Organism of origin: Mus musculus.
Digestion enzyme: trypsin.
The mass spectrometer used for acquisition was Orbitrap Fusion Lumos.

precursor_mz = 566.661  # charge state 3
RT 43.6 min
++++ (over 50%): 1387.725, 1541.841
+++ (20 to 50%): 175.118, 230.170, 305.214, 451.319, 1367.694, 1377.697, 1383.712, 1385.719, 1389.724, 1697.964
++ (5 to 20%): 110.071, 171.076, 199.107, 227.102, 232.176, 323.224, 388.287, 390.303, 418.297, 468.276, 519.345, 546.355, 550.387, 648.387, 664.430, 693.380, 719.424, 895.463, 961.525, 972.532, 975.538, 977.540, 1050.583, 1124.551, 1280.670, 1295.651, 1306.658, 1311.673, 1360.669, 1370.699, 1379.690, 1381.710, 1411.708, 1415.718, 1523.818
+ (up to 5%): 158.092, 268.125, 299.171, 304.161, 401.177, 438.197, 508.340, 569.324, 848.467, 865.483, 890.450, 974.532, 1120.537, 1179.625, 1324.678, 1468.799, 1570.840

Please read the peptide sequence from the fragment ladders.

The precursor ion (m/z 566.661, charge 3+) has a neutral mass of 1696.961 Da.

y series, C-terminal end first, starting from the mass of water plus a proton (19.018):
y1 175.118: +156.100 = R
y2 304.161: +129.043 = E
y(n) 1050.583: +746.422 = a gap that this step does not resolve
y(n) 1179.625: +129.042 = E
y(n) 1280.670: +101.045 = T
Last y ion to whole peptide (MH+): 417.30 = L/I with the terminal +304.21

b series | from N-terminus | start H+ (1.007):
b1 418.297: +417.290 = L/I with the terminal +304.21
b2 519.345: +101.048 = T
b3 648.387: +129.042 = E
b4 719.424: +71.037 = A
b5 848.467: +129.043 = E

Joining the ladders at b 848.467 and y 304.161: 546.35 = maybe K(+304.21) + N; order not shown

Result: (+304.21)-LTEAE<546.35>ER, incomplete where a mass is shown. I and L are not distinguished.

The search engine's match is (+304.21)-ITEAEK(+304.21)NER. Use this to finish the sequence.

- K(+304.21)N: calculated 546.345, observed 546.35
Total: 1696.960 Da calculated, 1696.961 Da from the precursor.

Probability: 0.99
What each peak is:
| m/z | ion |
|---|---|
| 175.12 | y1 |
| 304.16 | y2 |
| 1050.58 | y6 |
| 1179.63 | y7 |
| 1280.67 | y8 |
| 418.30 | b1 |
| 519.35 | b2 |
| 648.39 | b3 |
| 719.42 | b4 |
| 848.47 | b5 |
| 158.09 | y1-NH3 |
| 401.18 | y3-NH3 |
| 390.30 | a1 |
| 1697.96 | p |
| 305.21 | cleaved tag |